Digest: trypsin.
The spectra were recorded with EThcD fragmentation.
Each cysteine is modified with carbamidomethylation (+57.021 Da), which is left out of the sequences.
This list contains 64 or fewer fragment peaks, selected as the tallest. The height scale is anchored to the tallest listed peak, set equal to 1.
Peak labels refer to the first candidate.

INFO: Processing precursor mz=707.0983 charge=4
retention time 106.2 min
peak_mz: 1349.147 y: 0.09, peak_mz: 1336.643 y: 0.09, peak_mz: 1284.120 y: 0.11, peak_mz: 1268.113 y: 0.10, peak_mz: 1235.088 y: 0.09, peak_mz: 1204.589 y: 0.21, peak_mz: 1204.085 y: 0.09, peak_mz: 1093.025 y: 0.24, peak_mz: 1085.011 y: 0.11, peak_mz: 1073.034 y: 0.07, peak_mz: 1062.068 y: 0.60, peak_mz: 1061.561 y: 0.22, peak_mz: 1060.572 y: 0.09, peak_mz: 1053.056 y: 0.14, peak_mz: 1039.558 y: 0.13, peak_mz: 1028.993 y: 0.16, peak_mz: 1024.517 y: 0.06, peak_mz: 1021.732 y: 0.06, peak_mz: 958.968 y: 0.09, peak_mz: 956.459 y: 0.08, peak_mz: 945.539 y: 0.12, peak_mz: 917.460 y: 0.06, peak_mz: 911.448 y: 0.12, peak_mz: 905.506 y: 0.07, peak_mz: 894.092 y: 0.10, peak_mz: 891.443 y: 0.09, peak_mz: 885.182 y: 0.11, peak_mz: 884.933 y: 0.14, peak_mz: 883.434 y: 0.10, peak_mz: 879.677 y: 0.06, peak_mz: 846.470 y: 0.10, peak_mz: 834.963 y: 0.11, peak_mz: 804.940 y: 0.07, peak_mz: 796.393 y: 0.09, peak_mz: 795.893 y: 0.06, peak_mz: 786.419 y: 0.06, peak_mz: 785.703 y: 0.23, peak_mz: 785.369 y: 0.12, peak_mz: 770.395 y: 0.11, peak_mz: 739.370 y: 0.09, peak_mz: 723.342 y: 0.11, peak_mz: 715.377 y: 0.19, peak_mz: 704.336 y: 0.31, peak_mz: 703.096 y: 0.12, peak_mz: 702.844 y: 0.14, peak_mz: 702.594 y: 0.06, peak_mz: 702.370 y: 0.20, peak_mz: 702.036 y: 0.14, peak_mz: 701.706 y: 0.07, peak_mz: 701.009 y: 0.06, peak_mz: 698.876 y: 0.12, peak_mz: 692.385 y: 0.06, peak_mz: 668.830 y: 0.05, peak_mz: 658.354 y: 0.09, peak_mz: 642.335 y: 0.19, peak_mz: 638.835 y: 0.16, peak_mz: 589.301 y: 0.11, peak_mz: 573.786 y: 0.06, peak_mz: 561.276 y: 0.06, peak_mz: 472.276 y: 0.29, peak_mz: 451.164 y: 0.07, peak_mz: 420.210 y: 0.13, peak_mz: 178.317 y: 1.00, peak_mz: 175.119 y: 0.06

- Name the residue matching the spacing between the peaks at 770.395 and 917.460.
  The residue matching the gap of 147.065 is phenylalanine (F), residue mass 147.068.

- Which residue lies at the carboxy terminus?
  That is lysine (K).

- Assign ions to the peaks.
  472.276 [y4], 658.354 [y5 +W], 715.377 [y6 +G], 786.419 [y7 +A], 795.893 [y15^2+], 642.335 [z5], 770.395 [z7 +AG], 917.460 [z8 +F], 1204.085 [z22^2+], 1268.113 [z23^2+ +Q], 1336.643 [z24^2+ +H], 561.276 [b9^2+], 704.336 [b19^3+], 723.342 [b20^3+ +G], 785.369 [b21^3+ +W], 420.210 [c3 +HHQ], 911.448 [c7], 1028.993 [c18^2+], 1093.025 [c20^2+ +AG], 1284.120 [c23^2+ +WPV], 796.393 [c6-H], 702.594 [p-H2O^4+], 702.844 [p-NH3^4+], 703.096 [p-NH3^4+ 13C], 785.703 [b21^3+ 13C], 1204.589 [z22^2+ 13C]

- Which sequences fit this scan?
  HHQTYINNLNAAVEGTEFAGWPVEK (0.99)